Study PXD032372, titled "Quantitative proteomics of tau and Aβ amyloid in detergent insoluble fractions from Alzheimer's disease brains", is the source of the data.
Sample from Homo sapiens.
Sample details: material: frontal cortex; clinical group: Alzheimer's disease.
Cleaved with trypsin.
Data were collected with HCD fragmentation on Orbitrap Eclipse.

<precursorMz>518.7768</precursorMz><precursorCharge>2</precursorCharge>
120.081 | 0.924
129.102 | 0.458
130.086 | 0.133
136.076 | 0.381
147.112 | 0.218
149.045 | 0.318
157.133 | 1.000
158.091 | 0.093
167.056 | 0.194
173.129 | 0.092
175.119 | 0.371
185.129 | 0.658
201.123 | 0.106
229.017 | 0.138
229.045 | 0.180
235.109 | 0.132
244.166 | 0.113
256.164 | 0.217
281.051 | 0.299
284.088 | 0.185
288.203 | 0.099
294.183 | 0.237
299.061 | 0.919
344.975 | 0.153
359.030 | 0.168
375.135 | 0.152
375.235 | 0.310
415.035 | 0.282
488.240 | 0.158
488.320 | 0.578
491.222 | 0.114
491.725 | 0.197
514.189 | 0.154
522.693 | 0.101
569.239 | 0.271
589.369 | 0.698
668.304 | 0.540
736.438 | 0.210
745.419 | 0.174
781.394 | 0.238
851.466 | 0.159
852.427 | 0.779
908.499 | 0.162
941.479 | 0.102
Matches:
* ALAIVC[Carbamidomethyl]DFK [99%]
Error: -3.1 ppm
Matched intensity: 44%
Backbone bonds with an ion: 6 of 8
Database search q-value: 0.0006
Protein match: Serine/threonine-protein kinase MRCK alpha (CDC42BPA, Q5VT25)
Organism: Homo sapiens
Observed mass: 1035.539 Da
Interpreted peaks:
120.081 | 0.924 (imm. F)
129.102 | 0.458 (y(1)-H2O)
130.086 | 0.133 (y(1)-NH3)
136.076 | 0.381 (unassigned)
147.112 | 0.218 (y(1))
149.045 | 0.318 (unassigned)
157.133 | 1.000 (a(2))
158.091 | 0.093 (unassigned)
167.056 | 0.194 (unassigned)
173.129 | 0.092 (unassigned)
175.119 | 0.371 (unassigned)
185.129 | 0.658 (b(2))
201.123 | 0.106 (unassigned)
229.017 | 0.138 (unassigned)
229.045 | 0.180 (unassigned)
235.109 | 0.132 (unassigned)
244.166 | 0.113 (unassigned)
256.164 | 0.217 (b(3))
281.051 | 0.299 (unassigned)
284.088 | 0.185 (unassigned)
288.203 | 0.099 (unassigned)
294.183 | 0.237 (y(2))
299.061 | 0.919 (unassigned)
344.975 | 0.153 (unassigned)
359.030 | 0.168 (unassigned)
375.135 | 0.152 (int. VC[Carbamidomethyl]D)
375.235 | 0.310 (unassigned)
415.035 | 0.282 (unassigned)
488.240 | 0.158 (unassigned)
488.320 | 0.578 (unassigned)
491.222 | 0.114 (unassigned)
491.725 | 0.197 (unassigned)
514.189 | 0.154 (unassigned)
522.693 | 0.101 (unassigned)
569.239 | 0.271 (y(4))
589.369 | 0.698 (unassigned)
668.304 | 0.540 (y(5))
736.438 | 0.210 (unassigned)
745.419 | 0.174 (unassigned)
781.394 | 0.238 (y(6))
851.466 | 0.159 (unassigned)
852.427 | 0.779 (y(7))
908.499 | 0.162 (unassigned)
941.479 | 0.102 (unassigned)